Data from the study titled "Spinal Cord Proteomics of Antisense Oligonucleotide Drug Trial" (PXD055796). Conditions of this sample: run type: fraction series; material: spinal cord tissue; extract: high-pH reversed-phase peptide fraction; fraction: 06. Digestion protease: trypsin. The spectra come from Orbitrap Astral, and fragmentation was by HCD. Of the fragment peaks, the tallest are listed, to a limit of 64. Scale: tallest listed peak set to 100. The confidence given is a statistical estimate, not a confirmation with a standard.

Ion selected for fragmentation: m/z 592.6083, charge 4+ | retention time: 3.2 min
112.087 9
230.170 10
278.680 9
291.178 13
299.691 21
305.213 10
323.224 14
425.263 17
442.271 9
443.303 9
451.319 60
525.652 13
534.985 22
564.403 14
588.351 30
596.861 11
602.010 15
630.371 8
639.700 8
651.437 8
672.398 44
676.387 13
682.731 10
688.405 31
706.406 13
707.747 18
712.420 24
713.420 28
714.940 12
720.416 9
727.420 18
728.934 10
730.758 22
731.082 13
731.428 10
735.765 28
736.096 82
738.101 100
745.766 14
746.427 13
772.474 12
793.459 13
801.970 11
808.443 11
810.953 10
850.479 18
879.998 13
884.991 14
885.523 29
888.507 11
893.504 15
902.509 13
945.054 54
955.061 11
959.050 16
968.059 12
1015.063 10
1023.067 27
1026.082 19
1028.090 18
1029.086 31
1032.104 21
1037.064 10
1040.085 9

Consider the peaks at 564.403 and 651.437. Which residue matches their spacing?
Delta = 87.034; match: serine (S) (residue mass 87.032).

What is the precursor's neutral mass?
Neutral mass: 2366.404 Da; formula: (m/z − 1.00728) × 4.

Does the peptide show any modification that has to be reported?
Yes. What should be reported: a TMTpro tag on the N-terminus and a TMTpro tag on K15.

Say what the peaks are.
451.319 -> y1 +K(tmtpro) | 564.403 -> y2 +L | 651.437 -> y3 +S | 588.351 -> y8 2+ | 772.474 -> y11 2+ +LVR | 885.523 -> y13 2+ +PE | 442.271 -> b1 +(tmtpro)-H | 299.691 -> b2 2+ +R | 596.861 -> b7 2+ | 801.970 -> b11 2+ | 534.985 -> b11 3+ | 902.509 -> b13 2+ +NS | 602.010 -> b13 3+ | 959.050 -> b14 2+ +L | 639.700 -> b14 3+ | 955.061 -> y14-NH3 2+ | 291.178 -> b2-NH3 2+ | 672.398 -> b9-NH3 2+ | 728.934 -> b10-NH3 2+ | 793.459 -> b11-NH3 2+ | 850.479 -> b12-NH3 2+ | 893.504 -> b13-H2O 2+ | 112.087 -> Imm-R-NH3 | 305.213 -> intact tag

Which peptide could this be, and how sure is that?
1. (tmtpro)-HRPELVRPALENSLK(tmtpro) (confidence 0.99)